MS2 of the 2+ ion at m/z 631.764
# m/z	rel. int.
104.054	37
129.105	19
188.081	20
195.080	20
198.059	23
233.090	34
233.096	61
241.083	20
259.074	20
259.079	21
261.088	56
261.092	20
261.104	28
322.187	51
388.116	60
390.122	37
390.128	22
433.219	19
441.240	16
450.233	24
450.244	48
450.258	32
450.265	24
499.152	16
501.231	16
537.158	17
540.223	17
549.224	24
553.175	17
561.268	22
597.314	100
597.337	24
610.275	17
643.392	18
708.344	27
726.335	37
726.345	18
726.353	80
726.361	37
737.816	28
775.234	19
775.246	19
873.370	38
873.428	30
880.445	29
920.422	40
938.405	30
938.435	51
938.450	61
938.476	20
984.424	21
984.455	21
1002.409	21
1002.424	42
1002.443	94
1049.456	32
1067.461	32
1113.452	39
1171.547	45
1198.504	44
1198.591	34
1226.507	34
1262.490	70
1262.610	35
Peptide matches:
#1 MEEM(+15.99)EFQRF - 0.99
PTMs: oxidation on M4; Bond coverage: 7 of 8; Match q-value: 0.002; Organism: Homo sapiens; Observed mass: 1261.513 Da; Stretches of unproven order: M1-E2
Ion assignments:
- imm. M, 104.054
- a2, 233.096
- b2, 261.092
- y2, 322.187
- b3, 390.128
- y3-NH3, 433.219
- y3, 450.244
- b4, 537.158
- b8-H2O++, 540.223
- b8++, 549.224
- y4, 597.314
- y5-H2O, 708.344
- y5, 726.353
- y7-CH4SO, 938.435
- y7-H2O, 984.424
- y7, 1002.443
- y8-H2O, 1113.452

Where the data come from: The analysed material came from Homo sapiens. Non-denaturing cell lysis, MHC class I immunoaffinity purification with pan-HLA class I antibody W6/32, acid elution of peptides, fractionation into 9 peptide pools per line; DDA on a SCIEX TripleTOF 5600+. Sample details: strain: LCL 721.220; material: B-lymphoblast cell line; genotype: HLA-B*44:05 with tapasin; extract: MHC class I immunoaffinity purified peptides, acid eluted; fraction: 1. The spectra come from peptides that were not subjected to protease digestion. Instrument | TripleTOF 5600.